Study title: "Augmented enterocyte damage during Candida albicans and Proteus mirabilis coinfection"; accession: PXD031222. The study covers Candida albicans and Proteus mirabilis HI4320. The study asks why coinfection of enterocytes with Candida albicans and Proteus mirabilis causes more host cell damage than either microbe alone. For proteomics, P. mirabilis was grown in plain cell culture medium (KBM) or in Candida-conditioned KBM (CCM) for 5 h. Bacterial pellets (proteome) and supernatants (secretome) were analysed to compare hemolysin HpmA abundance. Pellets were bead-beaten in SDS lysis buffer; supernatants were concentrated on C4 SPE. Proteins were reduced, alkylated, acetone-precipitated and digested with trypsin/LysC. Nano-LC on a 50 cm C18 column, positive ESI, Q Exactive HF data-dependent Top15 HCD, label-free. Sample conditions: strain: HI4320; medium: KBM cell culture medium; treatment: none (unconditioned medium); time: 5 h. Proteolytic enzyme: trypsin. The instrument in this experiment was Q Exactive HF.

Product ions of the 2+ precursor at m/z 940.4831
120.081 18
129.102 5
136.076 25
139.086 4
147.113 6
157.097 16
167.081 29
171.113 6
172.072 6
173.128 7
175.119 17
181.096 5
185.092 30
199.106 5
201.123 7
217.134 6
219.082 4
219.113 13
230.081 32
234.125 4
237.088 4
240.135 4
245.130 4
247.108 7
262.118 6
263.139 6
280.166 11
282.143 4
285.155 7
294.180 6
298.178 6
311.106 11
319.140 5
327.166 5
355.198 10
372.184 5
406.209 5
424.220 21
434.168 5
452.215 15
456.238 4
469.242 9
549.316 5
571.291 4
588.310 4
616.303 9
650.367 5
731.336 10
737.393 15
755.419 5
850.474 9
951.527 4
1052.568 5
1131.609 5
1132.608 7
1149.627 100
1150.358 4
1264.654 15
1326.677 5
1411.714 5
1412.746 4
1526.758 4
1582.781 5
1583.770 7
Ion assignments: y1 at 175.12, y4 at 549.32, y5 at 650.37, y6 at 737.39, y7 at 850.47, y8 at 951.53, y9 at 1052.57, y10 at 1149.63, y11 at 1264.65, y12 at 1411.71, y14 at 1582.78, b2 at 185.09, b3 at 298.18, b4 at 355.20, b5 at 469.24, b6 at 616.30, b7 at 731.34, y10-H2O at 1131.61, y10-NH3 at 1132.61, b2-H2O at 167.08, b3-H2O at 280.17, b5-NH3 at 452.22, a2 at 157.10, a6 at 588.31, internal-LG at 171.11, internal-GN at 172.07, internal-SL-CO at 173.13, internal-PT-H2O at 181.10, internal-PT at 199.11, internal-SL at 201.12, internal-NF-CO at 234.13, internal-NF at 262.12, internal-LGN at 285.16, internal-GNF at 319.14, internal-GNFD at 434.17, imm. F at 120.08
Ranked matches: {"PSLGNFDPTTLSTNFLR": "99%"}
Modifications: none
Molecular formula: C84H130N22O27
Theoretical neutral mass: 1878.9476 Da
Mass error: +2.2 ppm
Intensity explained: 67%
Bond coverage: 13 of 16
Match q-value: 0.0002
Protein match: Phage-related protein (PMI3496, B4F2R2)
Measured neutral mass: 1878.952 Da
Residues whose order the peaks leave open: P1-S2, N14-L16